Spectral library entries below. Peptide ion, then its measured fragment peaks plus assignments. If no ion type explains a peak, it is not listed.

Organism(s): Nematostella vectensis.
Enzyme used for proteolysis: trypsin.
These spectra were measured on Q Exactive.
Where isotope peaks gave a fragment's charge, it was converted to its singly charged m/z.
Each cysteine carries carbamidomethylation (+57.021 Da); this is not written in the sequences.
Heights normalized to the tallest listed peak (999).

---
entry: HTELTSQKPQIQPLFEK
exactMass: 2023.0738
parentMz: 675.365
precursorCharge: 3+
moz: [147.113, 239.113, 258.144, 276.156, 423.222, 564.277, 582.286, 633.362, 779.367, 874.492, 893.479, 1099.612, 1887.021]
i: [209, 316, 65, 151, 116, 50, 62, 268, 62, 90, 84, 999, 280]
annotation: ["y1", "b2", "y2-H2O", "y2", "y3", "b5-H2O", "b5", "y5", "b7-H2O", "y7", "y15++", "y9", "y16"]
Probability correct: 99%

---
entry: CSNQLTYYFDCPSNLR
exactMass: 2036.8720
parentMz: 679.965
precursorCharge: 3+
moz: [175.119, 243.109, 248.069, 263.103, 276.064, 283.144, 288.203, 293.669, 299.138, 311.137, 327.133, 362.111, 364.680, 423.133, 426.166, 489.280, 490.171, 569.308, 586.330, 603.257, 686.296, 704.303, 746.361, 844.364, 849.349, 861.386, 867.358, 990.438, 1008.458, 1012.412, 1171.530, 1334.578]
i: [102, 20, 68, 60, 42, 172, 42, 105, 118, 68, 24, 23, 23, 22, 61, 81, 106, 22, 999, 58, 111, 70, 777, 44, 219, 641, 71, 41, 510, 19, 138, 21]
annotation: ["y1", "int NQ", "b2", "int FD", "int DC", "int YF-CO", "y2", "y5++", "int YY-CO", "int YF", "int YY", "b3", "y6-H2O++", "int FDC", "int YFD", "y4", "b4", "y5-NH3", "y5", "b5", "b6-H2O", "b6", "y6", "y7-NH3", "b7-H2O", "y7", "b7", "y8-H2O", "y8", "b8-H2O", "y9", "y10"]
Probability correct: 99%

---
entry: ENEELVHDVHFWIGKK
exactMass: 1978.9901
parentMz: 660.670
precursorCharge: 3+
moz: [147.113, 226.083, 244.093, 332.228, 484.168, 624.832, 631.390, 674.374, 778.457, 859.944, 915.523, 948.405, 1014.587, 1129.604, 1184.538, 1266.672, 1365.733, 1478.823, 1736.908]
i: [406, 371, 276, 199, 254, 136, 281, 251, 419, 182, 155, 112, 341, 167, 237, 999, 868, 768, 831]
annotation: ["y1", "b2-H2O", "b2", "y3", "b4-H2O", "y10-H2O++", "y5", "y11-H2O++", "y6", "y14-H2O++", "y7", "b8-H2O", "y8", "y9", "b10-H2O", "y10", "y11", "y12", "y14"]
Probability correct: 99%